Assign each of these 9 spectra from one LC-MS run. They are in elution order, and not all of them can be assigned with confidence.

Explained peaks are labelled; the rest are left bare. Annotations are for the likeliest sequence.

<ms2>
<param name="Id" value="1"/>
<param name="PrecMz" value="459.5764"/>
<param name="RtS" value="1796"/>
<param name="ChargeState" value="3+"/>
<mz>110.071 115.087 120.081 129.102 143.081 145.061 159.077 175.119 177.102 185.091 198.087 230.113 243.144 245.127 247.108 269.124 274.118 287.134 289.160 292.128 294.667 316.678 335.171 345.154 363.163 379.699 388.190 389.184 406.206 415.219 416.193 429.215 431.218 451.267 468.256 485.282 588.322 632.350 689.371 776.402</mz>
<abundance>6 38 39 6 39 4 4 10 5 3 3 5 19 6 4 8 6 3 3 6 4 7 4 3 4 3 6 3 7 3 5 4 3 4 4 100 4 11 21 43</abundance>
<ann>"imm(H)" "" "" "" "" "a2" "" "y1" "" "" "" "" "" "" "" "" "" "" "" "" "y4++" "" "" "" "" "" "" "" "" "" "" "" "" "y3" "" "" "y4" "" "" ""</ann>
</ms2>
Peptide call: DGQKYPVHIYR with an M+1 precursor 0.55

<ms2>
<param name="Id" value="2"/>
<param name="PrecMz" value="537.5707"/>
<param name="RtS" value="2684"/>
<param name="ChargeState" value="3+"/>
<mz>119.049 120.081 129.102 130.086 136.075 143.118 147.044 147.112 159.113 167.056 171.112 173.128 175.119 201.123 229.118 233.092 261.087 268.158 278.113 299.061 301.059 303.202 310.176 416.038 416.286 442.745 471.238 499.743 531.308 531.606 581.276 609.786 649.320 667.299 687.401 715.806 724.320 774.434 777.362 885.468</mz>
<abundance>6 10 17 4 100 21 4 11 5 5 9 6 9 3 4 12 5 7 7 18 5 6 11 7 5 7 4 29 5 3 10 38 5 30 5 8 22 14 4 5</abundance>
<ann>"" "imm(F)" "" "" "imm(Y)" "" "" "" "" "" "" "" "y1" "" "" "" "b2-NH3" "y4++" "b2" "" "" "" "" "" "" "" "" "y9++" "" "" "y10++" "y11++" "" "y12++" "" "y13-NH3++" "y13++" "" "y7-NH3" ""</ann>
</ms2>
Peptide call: YNDGYGFGSDRFGR 0.99
Share of listed intensity explained: 57% | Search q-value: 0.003 | Specificity: one end was not made by the enzyme

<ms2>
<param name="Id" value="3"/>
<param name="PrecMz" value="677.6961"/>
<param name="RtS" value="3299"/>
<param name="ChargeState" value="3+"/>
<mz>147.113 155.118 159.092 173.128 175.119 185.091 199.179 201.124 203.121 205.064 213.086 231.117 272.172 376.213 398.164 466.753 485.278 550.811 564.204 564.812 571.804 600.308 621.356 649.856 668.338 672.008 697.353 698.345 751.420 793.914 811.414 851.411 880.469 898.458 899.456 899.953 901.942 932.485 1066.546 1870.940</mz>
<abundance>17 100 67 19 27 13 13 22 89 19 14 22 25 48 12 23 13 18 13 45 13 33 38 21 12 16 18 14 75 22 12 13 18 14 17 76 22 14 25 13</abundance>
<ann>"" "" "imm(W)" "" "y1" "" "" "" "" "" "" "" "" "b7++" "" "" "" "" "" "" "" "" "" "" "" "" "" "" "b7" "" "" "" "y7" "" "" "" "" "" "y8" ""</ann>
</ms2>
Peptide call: QSHVVLSTLWEPHITQR 0.75

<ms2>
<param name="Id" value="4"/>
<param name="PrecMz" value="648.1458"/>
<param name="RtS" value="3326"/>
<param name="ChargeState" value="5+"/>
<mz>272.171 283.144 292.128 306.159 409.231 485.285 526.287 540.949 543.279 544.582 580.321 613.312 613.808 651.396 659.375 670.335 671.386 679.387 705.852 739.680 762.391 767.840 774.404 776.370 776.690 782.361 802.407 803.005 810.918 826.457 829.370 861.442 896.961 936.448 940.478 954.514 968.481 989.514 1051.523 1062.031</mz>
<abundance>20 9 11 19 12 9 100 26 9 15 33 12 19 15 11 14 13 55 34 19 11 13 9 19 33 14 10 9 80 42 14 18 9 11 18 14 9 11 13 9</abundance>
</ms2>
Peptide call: unknown

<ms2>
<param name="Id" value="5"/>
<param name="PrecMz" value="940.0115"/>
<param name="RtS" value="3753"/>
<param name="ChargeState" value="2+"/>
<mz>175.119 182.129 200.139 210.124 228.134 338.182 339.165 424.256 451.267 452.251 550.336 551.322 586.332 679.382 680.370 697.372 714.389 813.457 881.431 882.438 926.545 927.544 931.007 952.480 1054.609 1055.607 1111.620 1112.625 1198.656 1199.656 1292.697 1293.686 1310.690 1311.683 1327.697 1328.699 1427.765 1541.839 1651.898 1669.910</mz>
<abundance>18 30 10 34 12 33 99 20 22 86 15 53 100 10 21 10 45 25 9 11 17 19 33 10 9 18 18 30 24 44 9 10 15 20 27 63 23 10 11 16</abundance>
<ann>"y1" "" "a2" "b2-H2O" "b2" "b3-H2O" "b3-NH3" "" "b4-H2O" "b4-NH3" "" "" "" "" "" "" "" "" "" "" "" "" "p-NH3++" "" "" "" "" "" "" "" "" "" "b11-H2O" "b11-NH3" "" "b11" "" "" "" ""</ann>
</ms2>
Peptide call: QVQLEKTELKMDFLR with an M+1 precursor 0.55

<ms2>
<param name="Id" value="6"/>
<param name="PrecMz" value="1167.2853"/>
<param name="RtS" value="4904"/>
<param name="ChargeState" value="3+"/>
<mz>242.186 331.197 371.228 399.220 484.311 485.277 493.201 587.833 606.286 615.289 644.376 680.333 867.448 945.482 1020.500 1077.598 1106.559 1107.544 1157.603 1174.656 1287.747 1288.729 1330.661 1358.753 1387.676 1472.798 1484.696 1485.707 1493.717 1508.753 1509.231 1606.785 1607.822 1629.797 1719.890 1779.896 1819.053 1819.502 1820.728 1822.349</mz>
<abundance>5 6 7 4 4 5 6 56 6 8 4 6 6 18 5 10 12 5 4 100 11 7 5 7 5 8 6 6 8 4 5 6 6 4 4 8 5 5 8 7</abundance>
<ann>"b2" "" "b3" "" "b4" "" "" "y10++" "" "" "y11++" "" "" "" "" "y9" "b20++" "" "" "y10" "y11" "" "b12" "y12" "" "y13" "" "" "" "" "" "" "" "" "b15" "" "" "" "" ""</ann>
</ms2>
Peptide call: IKEINETSSSQLYLLGSYNALPPLHEALLER with an M+1 precursor 0.85
Share of listed intensity explained: 58%

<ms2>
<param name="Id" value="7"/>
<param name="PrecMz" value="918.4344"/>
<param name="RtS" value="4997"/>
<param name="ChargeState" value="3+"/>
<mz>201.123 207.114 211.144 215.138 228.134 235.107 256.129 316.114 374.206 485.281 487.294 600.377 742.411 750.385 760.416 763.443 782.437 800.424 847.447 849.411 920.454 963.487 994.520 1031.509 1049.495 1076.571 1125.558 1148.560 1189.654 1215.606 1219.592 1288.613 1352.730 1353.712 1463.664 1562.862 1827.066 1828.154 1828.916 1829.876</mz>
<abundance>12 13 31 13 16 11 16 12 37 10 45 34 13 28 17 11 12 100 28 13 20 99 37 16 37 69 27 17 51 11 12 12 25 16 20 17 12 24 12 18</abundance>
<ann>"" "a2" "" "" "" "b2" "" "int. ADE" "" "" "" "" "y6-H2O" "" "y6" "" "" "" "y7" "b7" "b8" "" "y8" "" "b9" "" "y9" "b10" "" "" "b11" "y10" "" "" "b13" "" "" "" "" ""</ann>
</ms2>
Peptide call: SFSERELAEVADEYMFSLEENKK with an M+2 precursor 0.99
Share of listed intensity explained: 28% | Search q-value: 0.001

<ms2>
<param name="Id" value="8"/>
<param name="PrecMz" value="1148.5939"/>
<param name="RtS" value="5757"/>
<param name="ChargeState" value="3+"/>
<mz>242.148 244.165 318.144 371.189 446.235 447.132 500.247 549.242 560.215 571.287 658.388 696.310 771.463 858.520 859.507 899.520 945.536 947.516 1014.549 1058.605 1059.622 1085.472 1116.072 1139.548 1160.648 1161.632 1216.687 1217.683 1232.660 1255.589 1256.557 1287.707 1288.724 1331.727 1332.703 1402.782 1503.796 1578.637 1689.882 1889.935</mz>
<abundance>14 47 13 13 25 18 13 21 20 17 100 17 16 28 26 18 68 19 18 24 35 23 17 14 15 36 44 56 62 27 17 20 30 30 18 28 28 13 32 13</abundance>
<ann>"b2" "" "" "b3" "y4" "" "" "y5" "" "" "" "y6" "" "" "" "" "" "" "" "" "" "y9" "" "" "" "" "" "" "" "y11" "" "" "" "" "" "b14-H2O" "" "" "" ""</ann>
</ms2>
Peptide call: LQELVLKNPSGSGPPLSIEDLGLNFQFCPSSR with an M+1 precursor 0.60

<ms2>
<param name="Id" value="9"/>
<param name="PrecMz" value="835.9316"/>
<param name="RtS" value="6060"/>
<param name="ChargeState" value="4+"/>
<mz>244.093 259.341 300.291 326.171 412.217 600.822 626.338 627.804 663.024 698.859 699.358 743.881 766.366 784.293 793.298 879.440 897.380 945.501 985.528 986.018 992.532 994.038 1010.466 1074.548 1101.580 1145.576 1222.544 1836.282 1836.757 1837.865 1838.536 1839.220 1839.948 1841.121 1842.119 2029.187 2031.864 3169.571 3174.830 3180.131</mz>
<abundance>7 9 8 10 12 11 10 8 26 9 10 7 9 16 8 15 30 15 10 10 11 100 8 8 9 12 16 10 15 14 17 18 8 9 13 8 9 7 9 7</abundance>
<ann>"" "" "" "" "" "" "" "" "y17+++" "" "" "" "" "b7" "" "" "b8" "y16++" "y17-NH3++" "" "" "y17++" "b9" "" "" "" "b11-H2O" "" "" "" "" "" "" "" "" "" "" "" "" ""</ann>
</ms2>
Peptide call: HLDCNSNLLETIPPELAGMESLELLYLRR with an M+1 precursor 0.60

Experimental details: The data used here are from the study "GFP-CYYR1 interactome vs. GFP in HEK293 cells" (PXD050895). organism=Homo sapiens. Conditions of this sample: strain: HEK293; material: cell lysate; extract: GFP-Trap affinity pull-down. The protease here was trypsin. The measurements used Q Exactive HF-X as the mass spectrometer and HCD for fragmentation.